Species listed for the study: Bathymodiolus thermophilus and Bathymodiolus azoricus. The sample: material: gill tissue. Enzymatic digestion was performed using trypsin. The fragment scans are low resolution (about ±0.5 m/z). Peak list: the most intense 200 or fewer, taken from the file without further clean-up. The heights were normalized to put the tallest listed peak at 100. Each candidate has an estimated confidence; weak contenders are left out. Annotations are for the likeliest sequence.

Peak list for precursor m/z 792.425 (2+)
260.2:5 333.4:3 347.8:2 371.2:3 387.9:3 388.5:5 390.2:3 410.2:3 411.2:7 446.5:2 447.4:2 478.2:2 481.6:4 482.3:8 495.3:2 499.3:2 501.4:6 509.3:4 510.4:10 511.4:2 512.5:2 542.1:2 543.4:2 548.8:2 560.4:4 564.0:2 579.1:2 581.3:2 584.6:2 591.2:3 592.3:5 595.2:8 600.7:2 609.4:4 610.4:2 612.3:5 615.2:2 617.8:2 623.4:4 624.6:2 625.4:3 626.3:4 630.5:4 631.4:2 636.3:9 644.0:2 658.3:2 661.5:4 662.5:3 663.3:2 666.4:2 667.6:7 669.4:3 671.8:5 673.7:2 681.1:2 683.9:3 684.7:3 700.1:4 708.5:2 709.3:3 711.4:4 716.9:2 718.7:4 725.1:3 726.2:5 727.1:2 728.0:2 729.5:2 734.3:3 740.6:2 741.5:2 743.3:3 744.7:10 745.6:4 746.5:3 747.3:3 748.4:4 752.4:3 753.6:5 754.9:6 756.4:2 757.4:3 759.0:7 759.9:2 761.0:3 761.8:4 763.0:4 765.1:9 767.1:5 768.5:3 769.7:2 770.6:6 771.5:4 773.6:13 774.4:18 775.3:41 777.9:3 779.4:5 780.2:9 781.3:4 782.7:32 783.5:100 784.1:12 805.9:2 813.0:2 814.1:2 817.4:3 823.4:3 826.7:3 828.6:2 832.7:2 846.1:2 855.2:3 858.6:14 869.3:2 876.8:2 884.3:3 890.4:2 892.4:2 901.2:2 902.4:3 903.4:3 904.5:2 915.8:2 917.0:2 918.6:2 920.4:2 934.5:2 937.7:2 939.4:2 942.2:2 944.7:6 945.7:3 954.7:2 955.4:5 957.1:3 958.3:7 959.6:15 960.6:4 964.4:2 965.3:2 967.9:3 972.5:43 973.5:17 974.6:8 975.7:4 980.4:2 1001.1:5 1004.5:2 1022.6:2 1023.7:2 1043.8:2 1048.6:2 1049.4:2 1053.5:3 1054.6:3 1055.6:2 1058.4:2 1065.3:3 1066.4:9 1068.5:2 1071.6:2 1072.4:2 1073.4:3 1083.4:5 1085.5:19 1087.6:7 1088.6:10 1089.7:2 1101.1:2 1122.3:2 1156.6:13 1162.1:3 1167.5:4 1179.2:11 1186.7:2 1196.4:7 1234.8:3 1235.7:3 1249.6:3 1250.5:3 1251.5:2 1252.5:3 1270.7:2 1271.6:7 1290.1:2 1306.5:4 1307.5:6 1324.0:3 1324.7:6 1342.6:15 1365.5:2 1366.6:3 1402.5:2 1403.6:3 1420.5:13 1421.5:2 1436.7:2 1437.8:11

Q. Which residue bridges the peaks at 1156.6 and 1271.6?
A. Subtraction gives 115.0, which matches the residue mass of aspartate (D) (115.0).

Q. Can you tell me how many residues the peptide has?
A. 14 residues.

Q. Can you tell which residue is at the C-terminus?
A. K (lysine).

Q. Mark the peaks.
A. y2 +IK 260.2; y4 +LQ 501.4; y7 +NNE 858.6; y8 +N 972.5; y9 +L 1085.5; y10 +A 1156.6; y11 +D 1271.6; y11^2 636.3; y12 +A 1342.6; b5 499.3; b13 1437.8; b4-18 410.2; b4-17 411.2; b6-17 595.2; b7-17 709.3; b10-17 1066.4; b13-17 1420.5; p-18^2 783.5; y8 13C 973.5; b13-17 13C 1421.5

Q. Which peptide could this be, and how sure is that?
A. QIADALNNNELQIK
Match confidence: very strong

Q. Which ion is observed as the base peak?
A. The ion p-18^2 accounts for m/z 783.5: the whole peptide after loss of water.

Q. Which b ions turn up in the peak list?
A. b5 and b13.